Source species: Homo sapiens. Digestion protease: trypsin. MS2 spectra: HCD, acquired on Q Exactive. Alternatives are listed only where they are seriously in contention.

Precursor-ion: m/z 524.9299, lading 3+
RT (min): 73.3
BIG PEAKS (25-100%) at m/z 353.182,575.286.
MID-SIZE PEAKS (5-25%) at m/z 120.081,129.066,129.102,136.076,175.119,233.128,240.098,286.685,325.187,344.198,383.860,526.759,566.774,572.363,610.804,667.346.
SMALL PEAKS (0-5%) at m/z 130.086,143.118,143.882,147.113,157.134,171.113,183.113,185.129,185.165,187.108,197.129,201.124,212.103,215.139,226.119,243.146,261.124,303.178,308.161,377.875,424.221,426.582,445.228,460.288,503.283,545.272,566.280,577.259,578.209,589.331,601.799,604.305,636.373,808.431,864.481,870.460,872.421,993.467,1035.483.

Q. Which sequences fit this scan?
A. [-17.0265]-QQLAPYSDDLRQR (confidence 99%)

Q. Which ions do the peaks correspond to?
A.
136.08,imm. Y
157.13,internal LA-28
175.12,y1
185.13,internal LA
212.10,a2
233.13,internal PY-28
240.10,b2
261.12,internal PY
286.69,y4^2+
303.18,y2
325.19,a3
344.20,y5^2+
353.18,b3
424.22,b4
445.23,y7^2+
526.76,y8^2+
566.28,y9-18^2+
566.77,y9-17^2+
572.36,y4
575.29,y9^2+
578.21,internal PYSDD
601.80,y10-18^2+
610.80,y10^2+
667.35,y11^2+
872.42,y7-17
1035.48,y8-17

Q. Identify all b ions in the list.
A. b2, b3 and b4.

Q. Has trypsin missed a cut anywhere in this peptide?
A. The chain stayed uncut after R11, which makes 1.

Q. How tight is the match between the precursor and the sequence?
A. Expected m/z 524.9303; deviation -0.9 ppm.